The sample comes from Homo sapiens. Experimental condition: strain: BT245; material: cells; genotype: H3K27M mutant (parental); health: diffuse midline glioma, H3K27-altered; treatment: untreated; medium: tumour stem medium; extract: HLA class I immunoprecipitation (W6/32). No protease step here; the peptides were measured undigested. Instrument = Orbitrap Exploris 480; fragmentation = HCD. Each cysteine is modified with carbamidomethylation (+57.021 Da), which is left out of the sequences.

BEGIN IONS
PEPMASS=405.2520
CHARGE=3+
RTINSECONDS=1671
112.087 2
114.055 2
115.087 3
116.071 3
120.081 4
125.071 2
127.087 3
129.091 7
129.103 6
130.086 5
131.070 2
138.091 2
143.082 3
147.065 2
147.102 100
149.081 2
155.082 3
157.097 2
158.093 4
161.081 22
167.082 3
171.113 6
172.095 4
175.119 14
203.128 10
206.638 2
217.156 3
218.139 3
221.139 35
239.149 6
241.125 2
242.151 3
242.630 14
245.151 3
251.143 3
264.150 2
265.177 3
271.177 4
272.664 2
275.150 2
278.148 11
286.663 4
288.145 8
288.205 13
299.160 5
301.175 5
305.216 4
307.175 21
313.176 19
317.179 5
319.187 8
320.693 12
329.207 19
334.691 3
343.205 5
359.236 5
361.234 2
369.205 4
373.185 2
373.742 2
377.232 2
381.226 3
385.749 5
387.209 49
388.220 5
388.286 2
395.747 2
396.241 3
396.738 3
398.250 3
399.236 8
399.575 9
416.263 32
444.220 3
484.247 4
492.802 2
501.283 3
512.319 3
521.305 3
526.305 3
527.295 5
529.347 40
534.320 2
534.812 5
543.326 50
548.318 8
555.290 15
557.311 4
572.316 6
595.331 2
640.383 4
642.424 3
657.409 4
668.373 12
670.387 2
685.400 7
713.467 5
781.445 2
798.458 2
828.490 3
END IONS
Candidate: KTRDAILQLR (prob. 99%)
Theoretical neutral mass: 1212.7303 Da
Precursor error: +3.2 ppm
Intensity explained: 38%
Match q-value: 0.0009
Organism: Homo sapiens
Fragment assignments: 175.119 is y1, 288.205 is y2, 416.263 is y3, 529.347 is y4, 265.177 is y4^2+, 713.467 is y6, 828.490 is y7, 492.802 is y8^2+, 543.326 is y9^2+, 501.283 is b4, 251.143 is b4^2+, 572.316 is b5, 286.663 is b5^2+, 685.400 is b6, 343.205 is b6^2+, 158.093 is y1-NH3, 271.177 is y2-NH3, 398.250 is y3-H2O, 399.236 is y3-NH3, 512.319 is y4-NH3, 534.320 is y9-H2O^2+, 534.812 is y9-NH3^2+, 484.247 is b4-NH3, 242.630 is b4-NH3^2+, 555.290 is b5-NH3, 278.148 is b5-NH3^2+, 668.373 is b6-NH3, 334.691 is b6-NH3^2+, 657.409 is a6, 399.575 is prec-NH3^3+, 373.185 is int TRD, 444.220 is int TRDA, 112.087 is immonium R-NH3